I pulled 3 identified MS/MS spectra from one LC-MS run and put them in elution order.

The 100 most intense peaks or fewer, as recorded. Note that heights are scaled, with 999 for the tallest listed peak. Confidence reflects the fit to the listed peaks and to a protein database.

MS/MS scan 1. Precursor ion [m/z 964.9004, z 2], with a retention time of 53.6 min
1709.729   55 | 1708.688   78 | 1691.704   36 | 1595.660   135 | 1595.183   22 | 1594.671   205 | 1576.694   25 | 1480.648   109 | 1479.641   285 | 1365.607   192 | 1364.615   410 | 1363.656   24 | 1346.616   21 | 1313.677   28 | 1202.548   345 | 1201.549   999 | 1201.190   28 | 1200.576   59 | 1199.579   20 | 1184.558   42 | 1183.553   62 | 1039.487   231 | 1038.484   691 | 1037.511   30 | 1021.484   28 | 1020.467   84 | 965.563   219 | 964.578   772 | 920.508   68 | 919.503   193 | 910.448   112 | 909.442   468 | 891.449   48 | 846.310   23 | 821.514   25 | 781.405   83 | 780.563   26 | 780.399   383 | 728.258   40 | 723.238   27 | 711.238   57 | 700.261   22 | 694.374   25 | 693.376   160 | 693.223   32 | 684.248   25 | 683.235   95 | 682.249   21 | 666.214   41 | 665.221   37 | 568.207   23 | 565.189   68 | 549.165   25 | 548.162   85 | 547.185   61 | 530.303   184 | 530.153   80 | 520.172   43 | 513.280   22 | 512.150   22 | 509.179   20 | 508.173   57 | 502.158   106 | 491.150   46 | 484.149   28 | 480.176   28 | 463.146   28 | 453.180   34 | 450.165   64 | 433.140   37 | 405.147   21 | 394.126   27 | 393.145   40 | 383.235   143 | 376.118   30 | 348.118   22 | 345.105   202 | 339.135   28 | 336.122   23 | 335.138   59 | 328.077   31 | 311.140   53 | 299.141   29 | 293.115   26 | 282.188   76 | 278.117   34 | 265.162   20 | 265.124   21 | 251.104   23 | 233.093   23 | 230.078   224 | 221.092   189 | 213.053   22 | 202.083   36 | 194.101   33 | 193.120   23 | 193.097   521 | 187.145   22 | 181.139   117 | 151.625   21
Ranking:
1. GYNDDYYEESYFTTR[Label:13C(6)] | firm
Peak annotations:
y1: 181.139
y2: 282.188
y3: 383.235
y4: 530.303
y6: 780.399
y7: 909.442
y8: 1038.484
y9: 1201.549
y10: 1364.615
y11: 1479.641
y12: 1594.671
b2: 221.092
b3: 335.138
b4: 450.165
b5: 565.189
b6: 728.258
y2-NH3: 265.162
y4-NH3: 513.280
y8-H2O: 1020.467
b4-NH3: 433.140
b5-H2O: 547.185
b5-NH3: 548.162
a2: 193.097
a6: 700.261
internal-ND-CO: 202.083
internal-ND: 230.078
internal-SY-H2O: 233.093
internal-SY: 251.104
internal-YN: 278.117
internal-YE: 293.115
internal-YF: 311.140
internal-NDD: 345.105
internal-DDY: 394.126
a2 iso1: 194.101
b5-NH3 iso1: 549.165
y6 iso1: 781.405
y7 iso1: 910.448
y8 iso1: 1039.487
y9 iso1: 1202.548
y10 iso1: 1365.607
y11 iso1: 1480.648
y12 iso1: 1595.660

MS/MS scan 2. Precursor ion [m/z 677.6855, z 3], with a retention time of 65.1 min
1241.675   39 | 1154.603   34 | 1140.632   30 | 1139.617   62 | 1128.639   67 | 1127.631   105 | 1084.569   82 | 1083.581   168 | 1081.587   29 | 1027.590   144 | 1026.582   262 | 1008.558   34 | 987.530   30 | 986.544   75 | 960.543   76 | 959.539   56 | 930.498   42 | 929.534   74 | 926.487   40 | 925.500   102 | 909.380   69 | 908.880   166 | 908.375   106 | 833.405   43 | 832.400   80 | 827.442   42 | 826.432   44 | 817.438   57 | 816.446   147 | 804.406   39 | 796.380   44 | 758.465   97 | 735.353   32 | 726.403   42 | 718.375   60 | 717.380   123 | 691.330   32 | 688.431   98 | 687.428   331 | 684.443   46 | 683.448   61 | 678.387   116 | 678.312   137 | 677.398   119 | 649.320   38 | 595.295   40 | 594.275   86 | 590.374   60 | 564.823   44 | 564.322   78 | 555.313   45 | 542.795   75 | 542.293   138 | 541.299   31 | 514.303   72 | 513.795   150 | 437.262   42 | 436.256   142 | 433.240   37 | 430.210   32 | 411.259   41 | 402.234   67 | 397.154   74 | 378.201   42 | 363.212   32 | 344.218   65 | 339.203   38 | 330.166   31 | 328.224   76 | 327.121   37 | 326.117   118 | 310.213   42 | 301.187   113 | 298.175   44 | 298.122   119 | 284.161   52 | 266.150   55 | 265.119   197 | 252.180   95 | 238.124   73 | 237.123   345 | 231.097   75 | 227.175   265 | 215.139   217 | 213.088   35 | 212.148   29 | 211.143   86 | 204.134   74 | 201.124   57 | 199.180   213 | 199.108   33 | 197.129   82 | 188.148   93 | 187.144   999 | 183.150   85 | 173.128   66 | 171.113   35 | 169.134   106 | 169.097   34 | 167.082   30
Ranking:
1. TYITDPVSAPC[+125.0477]APPLQPK[+8.0142] | good
Peak annotations:
y2: 252.180
y5: 590.374
y6: 687.428
y6 2+: 344.218
y7: 758.465
y9: 1083.581
y9 2+: 542.293
y10: 1154.603
b2: 265.119
b3: 378.201
b5: 594.275
b6: 691.330
y3-NH3: 363.212
a2: 237.123
internal-APP: 266.150
internal-PVS: 284.161
internal-ITD: 330.166
internal-PLQ: 339.203
internal-APC[+125.0477]: 397.154
internal-PPLQ: 436.256
internal-PPLQ iso1: 437.262
y9 2+ iso1: 542.795
y6 iso1: 688.431

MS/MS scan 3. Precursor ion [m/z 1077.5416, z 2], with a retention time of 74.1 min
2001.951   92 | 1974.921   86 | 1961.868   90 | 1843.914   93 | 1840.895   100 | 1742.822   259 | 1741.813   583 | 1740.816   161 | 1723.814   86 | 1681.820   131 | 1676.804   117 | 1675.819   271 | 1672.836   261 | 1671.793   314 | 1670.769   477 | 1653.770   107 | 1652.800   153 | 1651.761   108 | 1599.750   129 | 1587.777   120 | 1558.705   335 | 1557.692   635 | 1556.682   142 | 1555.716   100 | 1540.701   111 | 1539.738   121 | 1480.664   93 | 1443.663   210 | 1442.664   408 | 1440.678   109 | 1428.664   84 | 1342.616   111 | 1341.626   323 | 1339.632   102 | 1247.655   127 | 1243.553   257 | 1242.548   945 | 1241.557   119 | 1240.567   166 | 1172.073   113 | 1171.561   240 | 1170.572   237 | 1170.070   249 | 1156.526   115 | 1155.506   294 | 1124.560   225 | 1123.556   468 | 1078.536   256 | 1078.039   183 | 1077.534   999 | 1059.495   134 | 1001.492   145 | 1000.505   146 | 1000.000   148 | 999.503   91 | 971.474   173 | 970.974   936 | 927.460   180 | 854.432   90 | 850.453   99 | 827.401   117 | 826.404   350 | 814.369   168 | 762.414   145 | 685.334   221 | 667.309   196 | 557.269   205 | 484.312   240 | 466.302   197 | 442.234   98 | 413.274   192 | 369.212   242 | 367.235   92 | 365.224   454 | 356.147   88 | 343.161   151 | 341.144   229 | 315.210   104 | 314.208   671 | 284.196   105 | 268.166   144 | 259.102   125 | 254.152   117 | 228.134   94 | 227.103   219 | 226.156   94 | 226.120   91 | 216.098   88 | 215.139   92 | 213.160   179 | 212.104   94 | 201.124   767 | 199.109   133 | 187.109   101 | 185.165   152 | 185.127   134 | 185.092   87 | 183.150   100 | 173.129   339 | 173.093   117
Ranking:
1. TVLVALDTVSC[+125.0477]LEQGNNSR[+10.0083] | good
Peak annotations:
y1: 185.127
y5: 557.269
y6: 685.334
y7: 814.369
y8: 927.460
y9: 1155.506
y10: 1242.548
y11: 1341.626
y12: 1442.664
y13: 1557.692
y14: 1670.769
y15: 1741.813
y16: 1840.895
b2: 201.124
b3: 314.208
b4: 413.274
b5: 484.312
y2-H2O: 254.152
y6-H2O: 667.309
y14-NH3: 1653.770
y15-H2O: 1723.814
b5-H2O: 466.302
a2: 173.129
internal-VL-CO: 185.165
internal-VS: 187.109
internal-VL: 213.160
internal-LVA: 284.196
b3 iso1: 315.210
y10 iso1: 1243.553
y12 iso1: 1443.663
y13 iso1: 1558.705
y15 iso1: 1742.822

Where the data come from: The specimen is from Homo sapiens. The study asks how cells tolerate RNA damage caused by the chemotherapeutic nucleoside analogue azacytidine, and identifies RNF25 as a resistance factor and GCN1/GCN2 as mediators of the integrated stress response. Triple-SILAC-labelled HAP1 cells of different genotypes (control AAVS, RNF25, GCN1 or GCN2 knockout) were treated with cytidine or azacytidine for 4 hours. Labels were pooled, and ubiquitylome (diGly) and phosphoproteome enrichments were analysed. Experimental condition: strain: HAP1; material: cells; dose: 5 µM; time: 4 hours; extract: diGly (ubiquitin remnant) peptide enrichment. The protease here was trypsin. These are HCD spectra acquired on Q Exactive Plus.